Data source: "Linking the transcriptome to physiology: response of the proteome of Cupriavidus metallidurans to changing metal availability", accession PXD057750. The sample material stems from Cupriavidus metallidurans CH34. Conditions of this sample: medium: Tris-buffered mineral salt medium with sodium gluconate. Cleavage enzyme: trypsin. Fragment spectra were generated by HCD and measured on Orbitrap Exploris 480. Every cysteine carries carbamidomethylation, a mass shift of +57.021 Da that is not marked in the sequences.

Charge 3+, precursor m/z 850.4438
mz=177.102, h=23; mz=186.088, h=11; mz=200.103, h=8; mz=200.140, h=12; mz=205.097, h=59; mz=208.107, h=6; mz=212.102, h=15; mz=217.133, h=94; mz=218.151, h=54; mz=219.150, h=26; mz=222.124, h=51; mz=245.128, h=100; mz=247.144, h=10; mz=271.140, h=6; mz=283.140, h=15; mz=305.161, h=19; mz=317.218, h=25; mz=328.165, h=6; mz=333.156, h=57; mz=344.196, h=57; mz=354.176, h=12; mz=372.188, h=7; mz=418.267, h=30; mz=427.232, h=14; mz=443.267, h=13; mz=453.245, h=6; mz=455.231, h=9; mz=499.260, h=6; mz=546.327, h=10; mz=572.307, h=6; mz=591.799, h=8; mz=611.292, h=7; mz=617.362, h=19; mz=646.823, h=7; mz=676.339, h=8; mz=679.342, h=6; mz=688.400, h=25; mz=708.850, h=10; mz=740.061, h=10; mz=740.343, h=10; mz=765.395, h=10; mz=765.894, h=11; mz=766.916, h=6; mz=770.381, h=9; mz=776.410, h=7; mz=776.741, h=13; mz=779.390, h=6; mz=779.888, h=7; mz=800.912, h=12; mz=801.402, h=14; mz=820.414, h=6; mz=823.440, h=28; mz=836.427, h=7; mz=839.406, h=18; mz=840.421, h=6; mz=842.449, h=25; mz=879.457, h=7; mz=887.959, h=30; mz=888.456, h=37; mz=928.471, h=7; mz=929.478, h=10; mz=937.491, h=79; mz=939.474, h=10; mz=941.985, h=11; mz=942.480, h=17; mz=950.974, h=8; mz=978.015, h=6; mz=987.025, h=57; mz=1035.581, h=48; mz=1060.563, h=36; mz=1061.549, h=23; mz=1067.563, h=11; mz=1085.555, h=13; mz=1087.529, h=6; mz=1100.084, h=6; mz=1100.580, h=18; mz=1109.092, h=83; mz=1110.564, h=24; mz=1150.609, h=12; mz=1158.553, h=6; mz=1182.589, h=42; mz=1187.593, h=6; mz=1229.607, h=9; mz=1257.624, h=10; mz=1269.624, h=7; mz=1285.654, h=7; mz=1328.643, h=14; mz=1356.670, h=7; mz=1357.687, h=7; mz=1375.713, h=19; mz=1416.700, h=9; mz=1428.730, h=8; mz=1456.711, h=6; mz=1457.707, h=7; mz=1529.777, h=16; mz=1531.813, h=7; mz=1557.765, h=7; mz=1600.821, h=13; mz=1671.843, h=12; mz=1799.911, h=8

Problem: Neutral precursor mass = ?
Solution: Computed: 2548.310 Da. Method: (m/z − 1.00728) × 3.

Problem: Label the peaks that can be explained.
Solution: 218.151 [y2], 317.218 [y3], 418.267 [y4], 546.327 [y5], 617.362 [y6], 688.400 [y7], 1035.581 [y10], 1150.609 [y11], 1375.713 [y14], 1531.813 [y15], 823.440 [y16 2+], 887.959 [y17 2+], 937.491 [y18 2+], 987.025 [y19 2+], 1060.563 [y20 2+], 1109.092 [y21 2+], 205.097 [b2], 333.156 [b3], 676.339 [b6], 200.140 [y2-H2O], 879.457 [y17-NH3 2+], 978.015 [y19-H2O 2+], 1100.084 [y21-H2O 2+], 1100.580 [y21-NH3 2+], 177.102 [a2], 305.161 [a3], 186.088 [internal GQ], 200.103 [internal AQ], 217.133 [internal PF-CO], 219.150 [internal FV-CO], 245.128 [internal PF], 247.144 [internal FV], 271.140 [internal AAQ], 283.140 [internal GQP], 344.196 [internal PFV], 372.188 [internal AAQT], 443.267 [internal PFVV], 499.260 [internal VENR], 572.307 [internal PFVVE], 888.456 [y17 2+ M+1]

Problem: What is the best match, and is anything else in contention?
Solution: FGQPFVVENRPGAN[Deamidated]SFIAAQTVAK, near certain, 98%